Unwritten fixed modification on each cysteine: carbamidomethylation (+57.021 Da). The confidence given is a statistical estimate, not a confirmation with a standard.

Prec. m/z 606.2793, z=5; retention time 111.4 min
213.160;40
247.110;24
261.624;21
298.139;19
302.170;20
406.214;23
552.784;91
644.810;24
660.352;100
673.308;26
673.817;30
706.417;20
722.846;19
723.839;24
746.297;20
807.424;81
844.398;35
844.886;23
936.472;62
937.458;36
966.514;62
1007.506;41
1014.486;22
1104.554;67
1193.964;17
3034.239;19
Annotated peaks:
y3 +CVK	406.214
y7	937.458
y10++ +HDV	644.810
y11++ +G	673.308
y12++ +V	722.846
y14++ +GW	844.398
Match: FGM[Oxidation]TPAQYAEDLGWVGHDVWHAHCVK
Confidence: weak

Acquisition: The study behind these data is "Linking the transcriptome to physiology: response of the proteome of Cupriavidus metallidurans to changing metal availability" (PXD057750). Sampled organism(s): Cupriavidus metallidurans CH34. The sample: medium: Tris-buffered mineral salt medium with sodium gluconate. Proteins were subjected to digestion with trypsin. Instrument used: Orbitrap Exploris 480. Fragmentation used: HCD.